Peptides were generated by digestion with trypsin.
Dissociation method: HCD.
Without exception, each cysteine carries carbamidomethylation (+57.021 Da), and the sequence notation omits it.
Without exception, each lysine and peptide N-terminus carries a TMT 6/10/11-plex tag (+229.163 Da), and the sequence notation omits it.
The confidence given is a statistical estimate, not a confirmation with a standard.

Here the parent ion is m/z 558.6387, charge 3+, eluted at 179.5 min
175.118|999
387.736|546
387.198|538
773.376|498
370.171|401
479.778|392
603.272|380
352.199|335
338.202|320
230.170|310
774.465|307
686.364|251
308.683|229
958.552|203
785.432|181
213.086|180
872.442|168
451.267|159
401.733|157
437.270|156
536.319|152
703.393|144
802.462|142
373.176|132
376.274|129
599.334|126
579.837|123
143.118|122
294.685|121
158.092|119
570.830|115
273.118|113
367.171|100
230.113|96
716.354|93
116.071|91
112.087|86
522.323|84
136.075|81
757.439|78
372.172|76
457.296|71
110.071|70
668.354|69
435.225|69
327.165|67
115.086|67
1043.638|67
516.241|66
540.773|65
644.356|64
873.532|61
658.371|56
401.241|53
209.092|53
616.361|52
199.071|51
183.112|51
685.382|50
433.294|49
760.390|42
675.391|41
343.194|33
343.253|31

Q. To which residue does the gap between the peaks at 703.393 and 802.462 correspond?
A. The spacing comes out at 99.069. That corresponds to valine (V), residue mass 99.068.

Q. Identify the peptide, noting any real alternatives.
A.
* RTESVVGLSEPDR, secure

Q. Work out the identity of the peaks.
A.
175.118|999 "y1+"
387.736|546 "unassigned"
387.198|538 "y3+"
773.376|498 "y7+"
370.171|401 "y3-NH3+"
479.778|392 "b7++"
603.272|380 "y5+"
352.199|335 "b4++"
338.202|320 "unassigned"
230.170|310 "cleaved tag"
774.465|307 "a5+"
686.364|251 "b4-NH3+"
308.683|229 "b3++"
958.552|203 "b7+"
785.432|181 "b5-NH3+"
213.086|180 "PD internal"
872.442|168 "y8+"
451.267|159 "b6++"
401.733|157 "b5++"
437.270|156 "unassigned"
536.319|152 "b8++"
703.393|144 "b4+"
802.462|142 "b5+"
373.176|132 "unassigned"
376.274|129 "unassigned"
599.334|126 "b3-NH3+"
579.837|123 "b9++"
143.118|122 "unassigned"
294.685|121 "unassigned"
158.092|119 "y1-NH3+"
570.830|115 "b9-H2O++"
273.118|113 "y2-NH3+"
367.171|100 "unassigned"
230.113|96 "unassigned"
716.354|93 "y6+"
116.071|91 "unassigned"
112.087|86 "immonium R-NH3"
522.323|84 "unassigned"
136.075|81 "unassigned"
757.439|78 "unassigned"
372.172|76 "unassigned"
457.296|71 "unassigned"
110.071|70 "unassigned"
668.354|69 "unassigned"
435.225|69 "unassigned"
327.165|67 "unassigned"
115.086|67 "unassigned"
1043.638|67 "unassigned"
516.241|66 "y4+"
540.773|65 "unassigned"
644.356|64 "b10++"
873.532|61 "unassigned"
658.371|56 "unassigned"
401.241|53 "unassigned"
209.092|53 "unassigned"
616.361|52 "b3+"
199.071|51 "unassigned"
183.112|51 "unassigned"
685.382|50 "b4-H2O+"
433.294|49 "unassigned"
760.390|42 "unassigned"
675.391|41 "a4+"
343.194|33 "b4-H2O++"
343.253|31 "unassigned"